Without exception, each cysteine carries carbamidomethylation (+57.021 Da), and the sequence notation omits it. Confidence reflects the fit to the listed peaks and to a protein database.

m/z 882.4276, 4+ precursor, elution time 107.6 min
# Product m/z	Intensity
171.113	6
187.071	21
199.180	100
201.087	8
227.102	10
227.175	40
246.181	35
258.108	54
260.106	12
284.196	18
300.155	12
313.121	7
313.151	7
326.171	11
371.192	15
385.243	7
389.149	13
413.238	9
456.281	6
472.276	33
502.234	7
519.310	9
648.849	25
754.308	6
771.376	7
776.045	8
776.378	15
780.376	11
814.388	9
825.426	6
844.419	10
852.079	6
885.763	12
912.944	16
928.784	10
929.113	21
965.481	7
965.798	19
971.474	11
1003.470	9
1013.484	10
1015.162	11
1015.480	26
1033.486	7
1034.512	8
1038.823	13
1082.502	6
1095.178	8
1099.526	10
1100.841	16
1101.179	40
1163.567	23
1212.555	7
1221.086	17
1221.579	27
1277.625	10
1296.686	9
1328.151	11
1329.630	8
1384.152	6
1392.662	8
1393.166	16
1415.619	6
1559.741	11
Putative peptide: LLGEAMQETIDGAMNKHFEDSGDRPALQPEVK (confidence 0.99)
Theoretical neutral mass: 3525.6868 Da
Matched intensity: 81%
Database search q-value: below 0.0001
Source protein: Trigger factor (tig, Q5LR43)
Observed mass: 3525.681 Da
Order not shown by the fragments: A5-M6, G12-A13, M14-K16, F18-D20, S21-D23, R24-Q28, P29-E30, V31-K32
Identified fragments:
int. LG: 171.113
int. GE: 187.071
a2: 199.180
int. EA: 201.087
int. PE: 227.102
b2: 227.175
y2: 246.181
int. QE: 258.108
int. MQ: 260.106
b3: 284.196
int. LGE: 300.155
int. PEV: 326.171
int. LGEA: 371.192
a4: 385.243
int. MQE: 389.149
b4: 413.238
y4: 472.276
y9²⁺: 519.310
y12²⁺: 648.849
y21³⁺: 776.045
y21³⁺ iso1: 776.378
y22³⁺: 814.388
y15²⁺: 844.419
y23³⁺: 852.079
y24³⁺: 885.763
y16²⁺: 912.944
y25³⁺: 928.784
y25³⁺ iso1: 929.113
y26³⁺: 971.474
y28³⁺: 1038.823
y19²⁺: 1099.526
y30³⁺: 1100.841
y30³⁺ iso1: 1101.179
y21²⁺: 1163.567
y22-NH3²⁺: 1212.555
y22²⁺: 1221.086
y22²⁺ iso1: 1221.579
y23²⁺: 1277.625
y12: 1296.686
y24²⁺: 1328.151
b13: 1329.630
y25-NH3²⁺: 1384.152
y25²⁺: 1392.662
y25²⁺ iso1: 1393.166

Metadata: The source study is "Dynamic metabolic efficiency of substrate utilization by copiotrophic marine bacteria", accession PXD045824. The study's record names Alteromonas macleodii and Ruegeria pomeroyi DSS-3. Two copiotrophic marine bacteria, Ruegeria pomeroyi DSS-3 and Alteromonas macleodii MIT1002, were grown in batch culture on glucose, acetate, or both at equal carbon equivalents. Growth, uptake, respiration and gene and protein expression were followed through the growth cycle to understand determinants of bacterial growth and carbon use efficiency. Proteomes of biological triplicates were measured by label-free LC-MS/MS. Conditions of this sample: strain: DSS-3; material: cells; medium: acetate. Peptides were produced with trypsin as the protease. Mass spectrometer used: Orbitrap Fusion.